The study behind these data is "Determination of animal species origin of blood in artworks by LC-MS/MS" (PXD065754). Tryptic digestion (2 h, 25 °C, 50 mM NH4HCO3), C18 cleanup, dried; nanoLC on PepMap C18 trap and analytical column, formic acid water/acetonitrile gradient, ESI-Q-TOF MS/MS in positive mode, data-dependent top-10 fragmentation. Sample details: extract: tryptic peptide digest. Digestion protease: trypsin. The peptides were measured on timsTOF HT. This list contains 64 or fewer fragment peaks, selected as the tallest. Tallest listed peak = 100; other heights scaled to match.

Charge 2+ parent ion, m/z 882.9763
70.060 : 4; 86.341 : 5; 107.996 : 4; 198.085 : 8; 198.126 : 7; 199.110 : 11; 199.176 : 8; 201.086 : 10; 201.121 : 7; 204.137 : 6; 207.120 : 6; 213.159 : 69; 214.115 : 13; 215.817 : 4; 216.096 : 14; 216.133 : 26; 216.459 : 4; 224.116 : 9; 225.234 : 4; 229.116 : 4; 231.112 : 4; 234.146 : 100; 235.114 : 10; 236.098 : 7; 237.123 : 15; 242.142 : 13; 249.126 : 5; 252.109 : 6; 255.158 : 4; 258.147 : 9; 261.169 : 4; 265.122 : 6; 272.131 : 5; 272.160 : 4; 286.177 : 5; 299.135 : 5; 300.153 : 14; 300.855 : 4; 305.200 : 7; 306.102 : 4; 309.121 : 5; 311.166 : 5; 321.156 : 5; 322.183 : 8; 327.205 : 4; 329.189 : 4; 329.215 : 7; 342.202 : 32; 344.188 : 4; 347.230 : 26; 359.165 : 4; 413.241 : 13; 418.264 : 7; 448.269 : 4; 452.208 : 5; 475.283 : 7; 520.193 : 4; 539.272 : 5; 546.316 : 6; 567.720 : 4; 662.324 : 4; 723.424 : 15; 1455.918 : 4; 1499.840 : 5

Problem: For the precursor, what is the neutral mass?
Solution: First m/z − 1.00728, then × 2: 1763.938 Da.

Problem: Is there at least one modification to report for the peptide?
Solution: No, none.

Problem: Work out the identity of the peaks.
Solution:
EA internal 201.086
LS internal 201.121
b2 213.159
y2-H2O 216.133
VE internal 229.116
y2 234.146
NH internal 252.109
ALS internal 272.160
VEA internal 300.153
y3-H2O 329.215
b3 342.202
y3 347.230
b4 413.241
y4 418.264
y5 475.283
y6 546.316

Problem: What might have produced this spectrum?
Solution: LVEAVNHIDDIAGALSK, very high

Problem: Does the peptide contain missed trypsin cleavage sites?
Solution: None present.

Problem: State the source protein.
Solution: Hemoglobin subunit alpha-A (A0A8B9IH73, Anser cygnoides), residues 67 to 83; the same sequence is also encoded elsewhere (other genes: 2).

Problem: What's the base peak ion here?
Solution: The peak at m/z 234.146 is the ion y2, which here means the last 2 residues (SK), charge 1+.